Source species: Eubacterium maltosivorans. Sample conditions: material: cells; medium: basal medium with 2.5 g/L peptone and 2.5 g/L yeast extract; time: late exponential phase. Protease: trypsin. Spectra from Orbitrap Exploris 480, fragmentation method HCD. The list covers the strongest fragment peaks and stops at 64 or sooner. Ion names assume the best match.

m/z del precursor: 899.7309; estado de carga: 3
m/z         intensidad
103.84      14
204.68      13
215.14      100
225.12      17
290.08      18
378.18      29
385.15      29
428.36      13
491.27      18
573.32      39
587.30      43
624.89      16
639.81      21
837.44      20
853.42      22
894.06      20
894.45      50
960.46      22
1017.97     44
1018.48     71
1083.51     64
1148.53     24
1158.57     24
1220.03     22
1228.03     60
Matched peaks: y3 +C[Propionamide]GK (378.18) | y4 +L (491.27) | y14(2+) (853.42) | y16(2+) +DV (960.46) | y17(2+) +D (1017.97) | y18(2+) +M (1083.51) | y21(2+) +GCE (1228.03) | y15-17(2+) (894.45) | b2-18 (225.12) | b4-18 (385.15) | a2 (215.14) | precursor-17(3+) (894.06) | int. GCE (290.08) | y17(2+)+i (1018.48)
Best hit: ELGCEMDDVMYDSKDKAYILC[Propionamide]GK, 0.35